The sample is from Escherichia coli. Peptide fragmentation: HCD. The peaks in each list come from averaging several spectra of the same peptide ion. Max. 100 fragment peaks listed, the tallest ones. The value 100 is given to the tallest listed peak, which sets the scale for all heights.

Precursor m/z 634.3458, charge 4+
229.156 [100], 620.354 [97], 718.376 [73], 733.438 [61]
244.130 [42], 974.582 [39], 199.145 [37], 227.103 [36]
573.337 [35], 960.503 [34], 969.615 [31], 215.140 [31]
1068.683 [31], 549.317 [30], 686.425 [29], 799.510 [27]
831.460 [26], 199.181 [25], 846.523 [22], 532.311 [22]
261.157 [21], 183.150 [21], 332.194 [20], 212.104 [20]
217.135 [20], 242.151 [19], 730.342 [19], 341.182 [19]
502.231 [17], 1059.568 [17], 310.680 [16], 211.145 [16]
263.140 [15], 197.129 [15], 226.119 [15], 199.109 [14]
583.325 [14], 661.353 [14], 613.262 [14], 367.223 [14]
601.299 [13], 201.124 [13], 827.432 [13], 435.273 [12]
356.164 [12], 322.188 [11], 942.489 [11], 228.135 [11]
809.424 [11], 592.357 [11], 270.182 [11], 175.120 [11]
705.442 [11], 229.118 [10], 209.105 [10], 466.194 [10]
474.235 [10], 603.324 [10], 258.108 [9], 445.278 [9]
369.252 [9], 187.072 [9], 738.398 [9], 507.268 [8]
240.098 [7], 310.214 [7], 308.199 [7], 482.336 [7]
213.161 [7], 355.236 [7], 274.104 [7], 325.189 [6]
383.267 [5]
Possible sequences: {"HALLNAILQPEQFVEIGESLANK": 0.99}
Modified residues: none; Monoisotopic mass: 2533.3540 Da; Matched intensity: 57%; Organism: Escherichia coli
Ion assignments: 620.35 [b6+], 718.38 [y7+], 733.44 [b7+], 244.13 [y2-NH3+], 974.58 [b9+], 227.10 [PE internal], 960.50 [y9+], 549.32 [b5+], 831.46 [y8+], 846.52 [b8+], 532.31 [y5+], 261.16 [y2+], 332.19 [y3+], 242.15 [LQ internal], 730.34 [PEQFVE internal], 502.23 [PEQF internal], 1059.57 [y10+], 310.68 [b6++], 226.12 [QP internal], 199.11 [PE-CO internal], 661.35 [y6+], 367.22 [b7++], 601.30 [PEQFV internal], 201.12 [SL internal], 435.27 [b4+], 322.19 [b3+], 942.49 [y9-H2O+], 228.14 [LN internal], 592.36 [a6+], 705.44 [a7+], 229.12 [VE internal], 209.11 [b2+], 603.32 [b6-NH3+], 258.11 [EQ internal], 445.28 [y4+], 187.07 [GE internal], 240.10 [EQ-H2O internal], 355.24 [ILQ internal], 274.10 [GES internal]